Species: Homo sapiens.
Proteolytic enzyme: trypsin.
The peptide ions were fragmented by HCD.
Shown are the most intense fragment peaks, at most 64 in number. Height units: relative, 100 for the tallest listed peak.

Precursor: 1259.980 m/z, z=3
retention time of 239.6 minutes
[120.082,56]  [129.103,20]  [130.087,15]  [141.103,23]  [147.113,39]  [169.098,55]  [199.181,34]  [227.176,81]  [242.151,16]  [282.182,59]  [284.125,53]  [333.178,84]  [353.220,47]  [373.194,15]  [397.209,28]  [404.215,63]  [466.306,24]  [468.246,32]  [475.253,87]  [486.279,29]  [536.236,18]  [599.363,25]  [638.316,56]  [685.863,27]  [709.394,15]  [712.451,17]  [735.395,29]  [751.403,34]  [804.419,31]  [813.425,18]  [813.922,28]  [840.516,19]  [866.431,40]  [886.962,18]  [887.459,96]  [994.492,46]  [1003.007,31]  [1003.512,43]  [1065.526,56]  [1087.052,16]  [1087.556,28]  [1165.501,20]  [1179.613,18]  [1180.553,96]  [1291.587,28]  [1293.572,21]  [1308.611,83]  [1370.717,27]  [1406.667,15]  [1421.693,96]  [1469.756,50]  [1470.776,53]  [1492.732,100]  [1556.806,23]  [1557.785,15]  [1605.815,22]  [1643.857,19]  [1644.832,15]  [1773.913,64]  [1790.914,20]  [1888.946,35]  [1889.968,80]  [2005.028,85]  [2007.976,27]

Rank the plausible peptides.
ILVC(+57.02)LLQGSRDDVSSFVDPALALQDAQDLYAAGEK
Certainty: almost certain
Other candidates: -

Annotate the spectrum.
- Imm-F, 120.082
- y1-18, 129.103
- y1-17, 130.087
- internal-PA-28, 141.103
- y1, 147.113
- internal-PA, 169.098
- a2, 199.181
- b2, 227.176
- internal-LQ, 242.151
- internal-PAL, 282.182
- internal-DPA, 284.125
- y3, 333.178
- internal-PALA, 353.220
- internal-LVC(+57.02), 373.194
- internal-DPAL, 397.209
- y4, 404.215
- internal-PALAL, 466.306
- y5, 475.253
- b4, 486.279
- b5, 599.363
- y6, 638.316
- b12(2+), 685.863
- b6, 712.451
- b13(2+), 735.395
- y7, 751.403
- b15-18(2+), 813.425
- b15-17(2+), 813.922
- b7, 840.516
- y8, 866.431
- b16-18(2+), 886.962
- y17(2+), 887.459
- y9, 994.492
- b18(2+), 1003.007
- b18(2+)+i, 1003.512
- y10, 1065.526
- b20(2+), 1087.052
- b20(2+)+i, 1087.556
- y11, 1180.553
- y12-17, 1291.587
- y12, 1308.611
- b12, 1370.717
- y13, 1421.693
- y14, 1492.732
- b14, 1556.806
- y15, 1605.815
- b15, 1643.857
- y17, 1773.913
- b16, 1790.914
- y18, 1888.946
- b17, 1889.968
- b18, 2005.028

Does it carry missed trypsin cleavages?
1: after R10.

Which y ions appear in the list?
y1, y3, y4, y5, y6, y7, y8, y9, y10, y11, y12, y13, y14, y15, y17 and y18.

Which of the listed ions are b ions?
b2, b4, b5, b6, b7, b12, b13, b14, b15, b16, b17, b18 and b20.